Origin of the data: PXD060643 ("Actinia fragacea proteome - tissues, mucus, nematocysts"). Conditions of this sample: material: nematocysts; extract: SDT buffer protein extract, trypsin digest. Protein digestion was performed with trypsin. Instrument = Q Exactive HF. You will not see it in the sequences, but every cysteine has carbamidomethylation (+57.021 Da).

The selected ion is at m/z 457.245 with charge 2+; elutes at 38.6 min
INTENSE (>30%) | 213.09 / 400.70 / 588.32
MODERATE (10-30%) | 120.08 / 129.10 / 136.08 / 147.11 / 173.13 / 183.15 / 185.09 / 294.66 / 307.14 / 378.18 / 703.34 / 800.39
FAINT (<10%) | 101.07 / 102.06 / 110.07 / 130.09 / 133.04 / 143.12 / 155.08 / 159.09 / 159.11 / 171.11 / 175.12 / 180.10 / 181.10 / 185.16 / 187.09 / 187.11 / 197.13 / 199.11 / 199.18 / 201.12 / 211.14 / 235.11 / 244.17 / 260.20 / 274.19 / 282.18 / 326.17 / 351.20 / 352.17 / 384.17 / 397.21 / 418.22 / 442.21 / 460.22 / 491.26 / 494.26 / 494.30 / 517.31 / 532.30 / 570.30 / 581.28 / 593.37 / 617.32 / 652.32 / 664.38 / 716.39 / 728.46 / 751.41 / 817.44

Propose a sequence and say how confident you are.
LPDPLACK
ID confidence: 99%

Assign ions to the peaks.
129.10 -> y1-H2O | 130.09 -> y1-NH3 | 133.04 -> Imm-C(cam) | 147.11 -> y1 | 183.15 -> a2 | 185.09 -> internal PD-CO | 211.14 -> b2 | 213.09 -> internal PD | 282.18 -> internal PLA | 294.66 -> y5^2 | 307.14 -> y2 | 326.17 -> b3 | 352.17 -> y6^2 | 378.18 -> y3 | 397.21 -> internal DPLA | 400.70 -> y7^2 | 442.21 -> internal PLAC | 491.26 -> y4 | 494.26 -> internal PDPLA | 588.32 -> y5 | 703.34 -> y6 | 800.39 -> y7

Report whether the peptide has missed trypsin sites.
There are none.

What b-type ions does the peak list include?
b2 and b3.

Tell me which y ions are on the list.
y1, y2, y3, y4, y5, y6 and y7.